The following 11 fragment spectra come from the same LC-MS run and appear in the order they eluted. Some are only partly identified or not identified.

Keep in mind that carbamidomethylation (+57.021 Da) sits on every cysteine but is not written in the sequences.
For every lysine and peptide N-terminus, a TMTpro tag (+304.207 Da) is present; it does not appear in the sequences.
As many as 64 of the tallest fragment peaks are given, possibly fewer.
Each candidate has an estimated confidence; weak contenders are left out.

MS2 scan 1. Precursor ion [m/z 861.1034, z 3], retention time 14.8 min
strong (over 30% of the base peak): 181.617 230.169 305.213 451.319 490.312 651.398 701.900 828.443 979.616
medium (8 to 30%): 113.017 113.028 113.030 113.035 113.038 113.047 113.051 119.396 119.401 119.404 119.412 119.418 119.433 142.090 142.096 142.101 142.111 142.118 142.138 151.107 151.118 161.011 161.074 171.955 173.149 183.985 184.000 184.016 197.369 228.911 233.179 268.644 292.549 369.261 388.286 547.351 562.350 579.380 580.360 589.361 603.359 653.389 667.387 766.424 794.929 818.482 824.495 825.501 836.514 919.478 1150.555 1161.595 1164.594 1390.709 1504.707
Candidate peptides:
- KQNPEQS[Phospho]ADEDAEK: 99%
Fragment assignments: 305.213 (intact tag), 369.261 (b1^2), 451.319 (y1), 490.312 (b3^2), 562.350 (y2-H2O), 580.360 (y2), 603.359 (b5^2), 651.398 (y3), 667.387 (b6^2), 701.900 (b7-H3PO4^2), 766.424 (y4), 794.929 (b9-H3PO4^2), 828.443 (prec-H3PO4^3), 979.616 (b3), 1150.555 (y8-H3PO4), 1504.707 (y11-H3PO4)

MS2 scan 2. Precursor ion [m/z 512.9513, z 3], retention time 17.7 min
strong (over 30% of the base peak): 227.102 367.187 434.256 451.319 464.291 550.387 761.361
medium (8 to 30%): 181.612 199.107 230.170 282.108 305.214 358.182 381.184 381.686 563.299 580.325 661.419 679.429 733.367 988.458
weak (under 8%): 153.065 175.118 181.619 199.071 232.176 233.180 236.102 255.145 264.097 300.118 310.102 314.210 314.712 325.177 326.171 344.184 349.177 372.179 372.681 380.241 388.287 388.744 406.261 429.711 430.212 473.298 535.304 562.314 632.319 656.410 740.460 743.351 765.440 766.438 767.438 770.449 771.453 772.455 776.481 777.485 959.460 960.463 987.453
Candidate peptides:
- EES[Dehydrated]EPEVK: 80%
- EESE[Dehydrated]PEVK: 10%
Fragment assignments for the first candidate: 199.071 (internal-ES[Dehydrated]), 199.107 (internal-EP-CO), 227.102 (internal-EP), 305.214 (intact tag), 326.171 (internal-PEV), 388.744 (y4^2), 406.261 (a1), 434.256 (b1), 451.319 (y1), 535.304 (a2), 550.387 (y2), 563.299 (b2), 632.319 (b3), 661.419 (y3-H2O), 679.429 (y3), 733.367 (a4), 743.351 (b4-H2O), 761.361 (b4), 776.481 (y4), 959.460 (a6), 987.453 (b6)

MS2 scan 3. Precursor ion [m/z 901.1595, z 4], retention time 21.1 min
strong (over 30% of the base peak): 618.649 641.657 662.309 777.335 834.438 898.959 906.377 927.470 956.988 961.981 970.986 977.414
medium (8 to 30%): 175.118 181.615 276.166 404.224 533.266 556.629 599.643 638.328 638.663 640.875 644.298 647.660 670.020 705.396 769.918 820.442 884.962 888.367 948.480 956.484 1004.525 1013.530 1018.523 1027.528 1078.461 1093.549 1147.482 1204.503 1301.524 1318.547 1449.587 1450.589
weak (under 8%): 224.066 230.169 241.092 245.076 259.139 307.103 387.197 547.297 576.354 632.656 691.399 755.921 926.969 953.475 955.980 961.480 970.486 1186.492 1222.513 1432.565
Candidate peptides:
- KREEEEEEEGSIMNGS[Phospho]TAEDEEQTR as its M+1 isotope: 98%
Fragment assignments: 175.118 (y1), 245.076 (internal-ED), 259.139 (y2-NH3), 276.166 (y2), 387.197 (y3-NH3), 404.224 (y3), 533.266 (y4), 556.629 (b8^3), 576.354 (b4^2), 599.643 (b9^3), 618.649 (b10^3), 640.875 (b5^2), 644.298 (y5-H2O), 647.660 (b11^3), 662.309 (y5), 705.396 (b6^2), 769.918 (b7^2), 777.335 (y6), 834.438 (b8^2), 888.367 (y7-H2O), 898.959 (b9^2), 906.377 (y7), 927.470 (b10^2), 961.981 (b11-H2O^2), 970.986 (b11^2), 977.414 (y8), 1018.523 (b12-H2O^2), 1027.528 (b12^2), 1078.461 (y9), 1147.482 (y10-H3PO4), 1204.503 (y11-H3PO4), 1318.547 (y12-H3PO4), 1432.565 (y24^2), 1449.587 (y13-H3PO4), 1450.589 (y13-H3PO4+i)

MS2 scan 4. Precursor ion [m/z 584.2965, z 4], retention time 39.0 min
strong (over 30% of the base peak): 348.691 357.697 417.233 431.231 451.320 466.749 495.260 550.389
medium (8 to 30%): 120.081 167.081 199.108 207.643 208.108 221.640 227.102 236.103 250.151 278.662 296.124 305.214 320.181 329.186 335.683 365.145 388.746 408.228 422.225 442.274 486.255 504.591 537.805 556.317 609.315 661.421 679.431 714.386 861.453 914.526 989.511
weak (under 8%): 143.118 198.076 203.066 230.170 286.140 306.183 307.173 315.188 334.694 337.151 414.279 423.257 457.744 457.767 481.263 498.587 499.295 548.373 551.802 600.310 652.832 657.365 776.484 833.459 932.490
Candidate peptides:
- HGGTGFAGIDSSS[Phospho]PEVK: 95%
Fragment assignments: 120.081 (imm(F)), 199.108 (internal-PE-CO), 203.066 (internal-DS), 221.640 (b1^2), 227.102 (internal-PE), 250.151 (b2^2), 278.662 (b3^2), 286.140 (internal-GID), 305.214 (intact tag), 320.181 (b4-H2O^2), 329.186 (b4^2), 348.691 (b5-H2O^2), 357.697 (b5^2), 388.746 (y4^2), 414.279 (a1), 422.225 (b6-H2O^2), 423.257 (y5-H3PO4^2), 431.231 (b6^2), 442.274 (b1), 451.320 (y1), 457.744 (b7-H2O^2), 466.749 (b7^2), 486.255 (b8-H2O^2), 495.260 (b8^2), 499.295 (b2), 550.389 (y2), 551.802 (b9^2), 556.317 (b3), 600.310 (b10-H2O^2), 609.315 (b10^2), 652.832 (b11^2), 657.365 (b4), 661.421 (y3-H2O), 679.431 (y3), 714.386 (b5), 776.484 (y4), 833.459 (a6), 861.453 (b6), 932.490 (b7), 989.511 (b8)

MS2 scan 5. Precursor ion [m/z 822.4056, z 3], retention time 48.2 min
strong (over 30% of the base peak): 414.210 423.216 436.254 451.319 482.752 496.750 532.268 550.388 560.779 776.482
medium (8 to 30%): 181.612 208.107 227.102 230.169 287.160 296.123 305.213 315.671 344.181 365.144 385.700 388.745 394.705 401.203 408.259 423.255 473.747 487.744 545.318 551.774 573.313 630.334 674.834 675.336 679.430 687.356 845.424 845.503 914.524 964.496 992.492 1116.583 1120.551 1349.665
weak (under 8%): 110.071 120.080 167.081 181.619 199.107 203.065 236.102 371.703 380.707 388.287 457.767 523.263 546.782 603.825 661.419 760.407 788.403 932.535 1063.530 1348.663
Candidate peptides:
- MHGGTGFAGIDSSS[Phospho]PEVK: 98%
Fragment assignments: 110.071 (imm(H)), 120.080 (imm(F)), 199.107 (internal-PE-CO), 203.065 (internal-DS), 227.102 (internal-PE), 287.160 (b2^2), 305.213 (intact tag), 315.671 (b3^2), 344.181 (b4^2), 385.700 (b5-H2O^2), 388.745 (y4^2), 394.705 (b5^2), 408.259 (a1), 414.210 (b6-H2O^2), 423.216 (b6^2), 423.255 (y5-H3PO4^2), 436.254 (b1), 451.319 (y1), 487.744 (b7-H2O^2), 496.750 (b7^2), 523.263 (b8-H2O^2), 532.268 (b8^2), 545.318 (a2), 550.388 (y2), 551.774 (b9-H2O^2), 560.779 (b9^2), 573.313 (b2), 630.334 (b3), 661.419 (y3-H2O), 674.834 (b11^2), 675.336 (b11^2+i), 679.430 (y3), 687.356 (b4), 760.407 (a5), 776.482 (y4), 788.403 (b5), 845.424 (b6), 845.503 (y5-H3PO4), 932.535 (y6-H3PO4), 964.496 (a7), 992.492 (b7), 1063.530 (b8), 1120.551 (b9), 1348.663 (b11), 1349.665 (b11+i)

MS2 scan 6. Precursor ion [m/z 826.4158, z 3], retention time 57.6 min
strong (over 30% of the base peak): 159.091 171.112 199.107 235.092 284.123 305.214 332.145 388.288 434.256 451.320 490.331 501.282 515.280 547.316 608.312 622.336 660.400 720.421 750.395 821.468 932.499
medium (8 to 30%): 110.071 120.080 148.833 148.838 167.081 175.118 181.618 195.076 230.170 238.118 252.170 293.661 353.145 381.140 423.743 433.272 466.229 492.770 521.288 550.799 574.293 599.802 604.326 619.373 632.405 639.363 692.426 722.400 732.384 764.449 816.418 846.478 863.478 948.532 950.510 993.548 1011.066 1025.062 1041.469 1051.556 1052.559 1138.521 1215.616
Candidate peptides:
- ESTQLS[Phospho]PADLTEGKPTD: 99%
Fragment assignments: 235.092 (y2), 284.123 (internal-PAD), 305.214 (intact tag), 332.145 (y3), 434.256 (b1), 521.288 (b2), 604.326 (b3-H2O), 619.373 (internal-EGK), 622.336 (b3), 720.421 (internal-TEGK), 722.400 (a4), 732.384 (b4-H2O), 750.395 (b4), 764.449 (y4), 821.468 (y5), 863.478 (b5), 932.499 (b6-H3PO4), 950.510 (y6), 1051.556 (y7), 1052.559 (y7+i), 1215.616 (b9-H3PO4)

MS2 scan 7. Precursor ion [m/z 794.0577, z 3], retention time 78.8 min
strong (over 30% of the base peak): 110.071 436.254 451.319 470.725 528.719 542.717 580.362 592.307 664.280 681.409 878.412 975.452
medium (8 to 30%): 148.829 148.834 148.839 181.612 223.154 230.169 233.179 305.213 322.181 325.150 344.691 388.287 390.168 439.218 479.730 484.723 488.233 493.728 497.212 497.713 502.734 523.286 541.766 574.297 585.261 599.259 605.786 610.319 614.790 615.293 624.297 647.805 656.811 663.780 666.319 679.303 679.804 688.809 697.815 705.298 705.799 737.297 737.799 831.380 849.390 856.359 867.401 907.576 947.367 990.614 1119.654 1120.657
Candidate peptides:
- MSS[Phospho]PCHIEM[Oxidation]ILTEK: 99%
Fragment assignments: 110.071 (imm(H)), 305.213 (intact tag), 390.168 (internal-IEM[Oxidation]), 436.254 (b1), 451.319 (y1), 493.728 (b6-H3PO4^2), 523.286 (b2), 542.717 (b6^2), 580.362 (y2), 592.307 (b3-H3PO4), 599.259 (b7^2), 614.790 (b8-H3PO4^2), 615.293 (b8-H3PO4^2+i), 663.780 (b8^2), 664.280 (b8^2+i), 681.409 (y3), 737.297 (b9^2), 737.799 (b9^2+i), 849.390 (b5-H3PO4), 907.576 (y5), 947.367 (b5), 990.614 (y6-CH4SO), 1119.654 (y7-CH4SO), 1120.657 (y7-CH4SO+i)

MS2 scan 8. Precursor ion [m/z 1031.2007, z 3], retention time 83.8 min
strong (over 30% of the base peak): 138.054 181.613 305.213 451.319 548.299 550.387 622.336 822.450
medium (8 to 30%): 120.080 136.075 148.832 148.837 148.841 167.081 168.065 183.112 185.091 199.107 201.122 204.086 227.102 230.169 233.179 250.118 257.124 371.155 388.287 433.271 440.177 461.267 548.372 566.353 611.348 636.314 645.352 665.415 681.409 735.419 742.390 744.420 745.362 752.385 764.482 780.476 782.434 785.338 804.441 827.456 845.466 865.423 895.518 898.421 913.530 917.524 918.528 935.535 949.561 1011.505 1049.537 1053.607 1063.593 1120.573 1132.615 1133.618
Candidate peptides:
- TTDLSIQS[Phospho]PSADLEVQAGQVDVK as its M+2 isotope: 90%
- TTDLSIQSPS[Phospho]ADLEVQAGQVDVK as its M+2 isotope: 10%
Fragment assignments for the first candidate: 257.124 (internal-QAG), 305.213 (intact tag), 371.155 (internal-PSAD), 451.319 (y1), 550.387 (y2), 622.336 (b3), 665.415 (y3), 735.419 (b4), 764.482 (y4), 804.441 (b5-H2O), 822.450 (b5), 917.524 (b6-H2O), 918.528 (b6-H2O+i), 935.535 (b6), 949.561 (y6), 1063.593 (b7), 1132.615 (b8-H3PO4), 1133.618 (b8-H3PO4+i)

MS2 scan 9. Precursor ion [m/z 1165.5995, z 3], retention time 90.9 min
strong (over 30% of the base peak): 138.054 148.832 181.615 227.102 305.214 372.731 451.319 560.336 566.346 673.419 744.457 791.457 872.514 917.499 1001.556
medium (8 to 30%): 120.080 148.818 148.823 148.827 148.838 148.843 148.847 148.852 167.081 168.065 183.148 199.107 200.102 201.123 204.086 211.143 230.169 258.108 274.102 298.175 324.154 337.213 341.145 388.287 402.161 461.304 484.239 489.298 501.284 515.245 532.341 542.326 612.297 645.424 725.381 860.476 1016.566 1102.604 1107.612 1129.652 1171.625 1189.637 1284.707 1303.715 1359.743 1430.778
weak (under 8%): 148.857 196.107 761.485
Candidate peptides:
- PSALAQETSLGAPEPLSGEQLVGS[Phospho]PQDK: 99%
Fragment assignments: 183.148 (internal-PL-CO), 199.107 (internal-PE-CO), 200.102 (internal-AQ), 201.123 (internal-SL), 211.143 (internal-PL), 227.102 (internal-PE), 258.108 (internal-QE), 274.102 (internal-SGE), 298.175 (internal-PLS), 305.214 (intact tag), 324.154 (internal-PEP), 341.145 (internal-PQD), 402.161 (internal-SGEQ), 451.319 (y1), 461.304 (a2), 484.239 (internal-PLSGE), 489.298 (b2), 532.341 (a3), 542.326 (b3-H2O), 560.336 (b3), 566.346 (y2), 612.297 (internal-PLSGEQ), 645.424 (a4), 673.419 (b4), 744.457 (b5), 791.457 (y4), 860.476 (y5-H3PO4), 872.514 (b6), 917.499 (y6-H3PO4), 1001.556 (b7), 1016.566 (y7-H3PO4), 1102.604 (b8), 1129.652 (y8-H3PO4), 1171.625 (b9-H2O), 1189.637 (b9), 1284.707 (b10-H2O), 1359.743 (b11), 1430.778 (b12)

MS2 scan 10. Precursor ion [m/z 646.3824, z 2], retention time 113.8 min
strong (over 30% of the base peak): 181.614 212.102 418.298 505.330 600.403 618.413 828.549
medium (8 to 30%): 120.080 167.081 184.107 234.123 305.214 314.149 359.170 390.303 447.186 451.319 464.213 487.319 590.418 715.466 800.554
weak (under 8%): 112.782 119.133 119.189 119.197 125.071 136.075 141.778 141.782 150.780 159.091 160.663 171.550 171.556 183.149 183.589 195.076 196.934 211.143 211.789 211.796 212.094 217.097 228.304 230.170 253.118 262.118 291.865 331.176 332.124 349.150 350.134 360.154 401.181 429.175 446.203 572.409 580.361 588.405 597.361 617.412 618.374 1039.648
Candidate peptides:
- ISLPLPNFS: 99%
Fragment assignments: 120.080 (imm(F)), 183.149 (internal-LP-CO), 184.107 (internal-PN-CO), 211.143 (internal-LP), 212.102 (internal-PN), 234.123 (internal-NF-CO), 253.118 (y2), 262.118 (internal-NF), 305.214 (intact tag), 349.150 (y3-H2O), 350.134 (y3-NH3), 359.170 (internal-PNF), 390.303 (a1), 418.298 (b1), 446.203 (y4-H2O), 447.186 (y4-NH3), 464.213 (y4), 487.319 (b2-H2O), 505.330 (b2), 590.418 (a3), 600.403 (b3-H2O), 618.413 (b3), 715.466 (b4), 800.554 (a5), 828.549 (b5), 1039.648 (b7)

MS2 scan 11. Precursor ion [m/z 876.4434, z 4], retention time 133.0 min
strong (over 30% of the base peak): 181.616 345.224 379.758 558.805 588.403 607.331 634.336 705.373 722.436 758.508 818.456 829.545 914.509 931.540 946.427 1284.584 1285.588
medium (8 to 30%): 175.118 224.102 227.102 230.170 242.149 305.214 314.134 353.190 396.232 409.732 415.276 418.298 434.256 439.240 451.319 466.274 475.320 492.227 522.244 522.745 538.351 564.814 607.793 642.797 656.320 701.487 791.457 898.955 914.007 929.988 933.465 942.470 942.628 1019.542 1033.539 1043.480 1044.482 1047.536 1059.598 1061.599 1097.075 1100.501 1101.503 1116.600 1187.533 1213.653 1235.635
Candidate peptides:
- LGLLGALMAEDGVRGS[Phospho]PPVPSGPPMEEDGLR as its M+1 isotope: 99%
Fragment assignments: 175.118 (y1), 242.149 (internal-LGA), 305.214 (intact tag), 345.224 (y3), 418.298 (b1), 475.320 (b2), 522.244 (y9^2), 522.745 (y9^2+i), 588.403 (b3), 642.797 (y12^2), 701.487 (b4), 758.508 (b5), 829.545 (b6), 914.007 (b16-H3PO4^2), 914.509 (b16-H3PO4^2+i), 942.628 (b7), 946.427 (y8), 1043.480 (y9), 1044.482 (y9+i), 1100.501 (y10), 1101.503 (y10+i), 1187.533 (y11), 1284.584 (y12), 1285.588 (y12+i)

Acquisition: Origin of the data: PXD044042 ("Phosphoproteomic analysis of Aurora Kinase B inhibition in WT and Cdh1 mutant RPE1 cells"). The origin of the sample is Homo sapiens. Sample conditions: strain: RPE1; material: cells; tmt mix: wild type and Cdh1 mutant, barasertib and untreated. Enzyme: trypsin. The mass spectrometer used was Orbitrap Eclipse, with HCD as the fragmentation method.